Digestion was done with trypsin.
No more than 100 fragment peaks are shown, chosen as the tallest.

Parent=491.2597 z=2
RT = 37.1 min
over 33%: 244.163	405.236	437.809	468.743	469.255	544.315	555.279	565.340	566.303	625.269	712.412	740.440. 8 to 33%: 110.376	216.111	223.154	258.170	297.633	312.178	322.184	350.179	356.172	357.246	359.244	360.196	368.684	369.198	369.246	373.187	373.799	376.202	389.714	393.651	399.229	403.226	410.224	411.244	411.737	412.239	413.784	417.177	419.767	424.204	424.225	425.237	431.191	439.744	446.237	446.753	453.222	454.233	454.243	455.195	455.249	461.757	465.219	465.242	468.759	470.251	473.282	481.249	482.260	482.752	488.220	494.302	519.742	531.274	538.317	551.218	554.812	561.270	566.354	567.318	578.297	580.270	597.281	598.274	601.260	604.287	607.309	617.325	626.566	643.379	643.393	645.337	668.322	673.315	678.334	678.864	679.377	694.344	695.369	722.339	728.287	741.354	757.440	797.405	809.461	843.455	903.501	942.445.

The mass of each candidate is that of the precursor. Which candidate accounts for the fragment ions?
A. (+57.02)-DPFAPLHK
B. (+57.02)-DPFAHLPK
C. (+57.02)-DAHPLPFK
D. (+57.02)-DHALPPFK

B fits best. Totals of matched b and y ions: 7 for A, 10 for B, 2 for C and 2 for D.

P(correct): 90%
Fragment ions: y2 (244.163), internal AHL (322.184), internal FAH (356.172), y3 (357.246), y7++ (405.236), b3 (417.177), internal PFAH (453.222), internal FAHL (469.255), precursor-H2O++ (482.260), precursor-NH3++ (482.752), b4 (488.220), y4 (494.302), y5 (565.340), internal PFAHL (566.303), b5 (625.269), y6 (712.412), y7 (809.461)